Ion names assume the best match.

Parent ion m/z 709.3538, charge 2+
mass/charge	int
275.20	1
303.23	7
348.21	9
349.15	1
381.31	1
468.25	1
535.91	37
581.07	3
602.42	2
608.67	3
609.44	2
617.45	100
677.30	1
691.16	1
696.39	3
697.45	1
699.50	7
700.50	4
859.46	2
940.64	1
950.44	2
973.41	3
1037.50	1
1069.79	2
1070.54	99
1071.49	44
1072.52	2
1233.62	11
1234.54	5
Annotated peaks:
y3: 381.31
y4: 468.25
y6: 696.39
y7: 859.46
y8: 973.41
y9: 1070.54
y9^2+: 535.91
y10: 1233.62
y10^2+: 617.45
b3: 348.21
b8: 950.44
b9: 1037.50
y6 13C: 697.45
y9 13C: 1071.49
y10 13C: 1234.54
Candidate: ALYPNYDLSSFK, probability 99%
Modified residues: none
Elemental formula: C67H96N14O20
Precursor error: +0.4 ppm
Source protein: Thiamine thiazole synthase, chloroplastic (THI1, A0A8T2R0D7)
Location: 59-70
Protein's organism: Ceratopteris richardii
Precursor neutral mass: 1416.693 Da
Termini: one end was not made by the enzyme
Order not shown by the fragments: A1-L2, D7-L8, S10-K12

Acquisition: Material from Ceratopteris richardii was analysed. The sample: run type: fraction series; material: frond extract; extract: native extract, size exclusion chromatography. Digestion of the proteins employed trypsin. Recorded on Orbitrap Fusion. Expect fragment mass errors of up to 0.5 m/z.